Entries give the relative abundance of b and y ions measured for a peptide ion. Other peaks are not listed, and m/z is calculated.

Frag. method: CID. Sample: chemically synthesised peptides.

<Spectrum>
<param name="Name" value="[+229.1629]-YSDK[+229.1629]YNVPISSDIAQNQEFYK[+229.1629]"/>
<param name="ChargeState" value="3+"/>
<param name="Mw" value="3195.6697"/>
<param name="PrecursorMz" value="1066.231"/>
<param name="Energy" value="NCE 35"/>
<data>
<pt mz="376.276" intensity="130" label="y1"/>
<pt mz="393.234" intensity="30" label="b1"/>
<pt mz="476.779" intensity="20" label="b4++"/>
<pt mz="480.266" intensity="20" label="b2"/>
<pt mz="539.339" intensity="180" label="y2"/>
<pt mz="558.310" intensity="40" label="b5++"/>
<pt mz="593.309" intensity="10" label="y7++"/>
<pt mz="595.292" intensity="280" label="b3"/>
<pt mz="615.332" intensity="460" label="b6++"/>
<pt mz="664.866" intensity="360" label="b7++"/>
<pt mz="685.369" intensity="20" label="y9++"/>
<pt mz="686.407" intensity="230" label="y3"/>
<pt mz="713.393" intensity="90" label="b8++"/>
<pt mz="769.935" intensity="260" label="b9++"/>
<pt mz="813.451" intensity="70" label="b10++"/>
<pt mz="815.450" intensity="210" label="y4"/>
<pt mz="829.915" intensity="10" label="y12++"/>
<pt mz="856.967" intensity="40" label="b11++"/>
<pt mz="914.480" intensity="999" label="b12++"/>
<pt mz="934.983" intensity="210" label="y14++"/>
<pt mz="943.509" intensity="150" label="y5"/>
<pt mz="952.550" intensity="20" label="b4"/>
<pt mz="971.022" intensity="240" label="b13++"/>
<pt mz="984.517" intensity="20" label="y15++"/>
<pt mz="1006.541" intensity="360" label="b14++"/>
<pt mz="1041.539" intensity="50" label="y16++"/>
<pt mz="1057.552" intensity="160" label="y6"/>
<pt mz="1070.570" intensity="20" label="b15++"/>
<pt mz="1115.614" intensity="50" label="b5"/>
<pt mz="1127.591" intensity="180" label="b16++"/>
<pt mz="1185.610" intensity="170" label="y7"/>
<pt mz="1191.621" intensity="140" label="b17++"/>
<pt mz="1229.657" intensity="120" label="b6"/>
<pt mz="1256.647" intensity="539" label="y8"/>
<pt mz="1301.699" intensity="380" label="y18++"/>
<pt mz="1328.725" intensity="400" label="b7"/>
<pt mz="1329.676" intensity="440" label="b19++"/>
<pt mz="1369.731" intensity="190" label="y9"/>
<pt mz="1402.729" intensity="60" label="y20++"/>
<pt mz="1411.208" intensity="150" label="b20++"/>
<pt mz="1484.758" intensity="110" label="y10"/>
<pt mz="1538.862" intensity="80" label="b9"/>
<pt mz="1571.790" intensity="50" label="y11"/>
<pt mz="1625.894" intensity="20" label="b10"/>
<pt mz="1658.822" intensity="90" label="y12"/>
<pt mz="1771.906" intensity="10" label="y13"/>
<pt mz="1827.953" intensity="30" label="b12"/>
<pt mz="1868.959" intensity="150" label="y14"/>
<pt mz="1941.037" intensity="20" label="b13"/>
</data>
</Spectrum>

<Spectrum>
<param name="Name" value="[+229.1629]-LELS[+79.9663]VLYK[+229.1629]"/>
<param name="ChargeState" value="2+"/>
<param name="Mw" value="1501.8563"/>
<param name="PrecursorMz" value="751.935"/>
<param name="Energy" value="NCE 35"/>
<data>
<pt mz="343.254" intensity="599" label="b1"/>
<pt mz="376.276" intensity="999" label="y1"/>
<pt mz="472.297" intensity="749" label="b2"/>
<pt mz="516.291" intensity="20" label="y6++"/>
<pt mz="539.339" intensity="929" label="y2"/>
<pt mz="580.812" intensity="30" label="y7++"/>
<pt mz="585.381" intensity="549" label="b3"/>
<pt mz="652.423" intensity="699" label="y3"/>
<pt mz="752.379" intensity="10" label="b4"/>
<pt mz="851.448" intensity="20" label="b5"/>
<pt mz="918.490" intensity="230" label="y5"/>
<pt mz="964.532" intensity="310" label="b6"/>
<pt mz="1031.574" intensity="190" label="y6"/>
<pt mz="1127.595" intensity="310" label="b7"/>
<pt mz="1160.617" intensity="50" label="y7"/>
</data>
</Spectrum>

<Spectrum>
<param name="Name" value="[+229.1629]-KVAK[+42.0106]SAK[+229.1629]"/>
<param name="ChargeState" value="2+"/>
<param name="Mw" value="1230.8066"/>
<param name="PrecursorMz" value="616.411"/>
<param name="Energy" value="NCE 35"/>
<data>
<pt mz="352.729" intensity="40" label="y4++"/>
<pt mz="358.265" intensity="140" label="b1"/>
<pt mz="376.276" intensity="919" label="y1"/>
<pt mz="388.247" intensity="190" label="y5++"/>
<pt mz="393.258" intensity="50" label="b5++"/>
<pt mz="428.776" intensity="360" label="b6++"/>
<pt mz="437.782" intensity="90" label="y6++"/>
<pt mz="447.313" intensity="330" label="y2"/>
<pt mz="457.334" intensity="509" label="b2"/>
<pt mz="528.371" intensity="679" label="b3"/>
<pt mz="534.345" intensity="999" label="y3"/>
<pt mz="698.476" intensity="390" label="b4"/>
<pt mz="704.450" intensity="589" label="y4"/>
<pt mz="775.488" intensity="919" label="y5"/>
<pt mz="785.508" intensity="150" label="b5"/>
<pt mz="856.545" intensity="500" label="b6"/>
<pt mz="874.556" intensity="470" label="y6"/>
</data>
</Spectrum>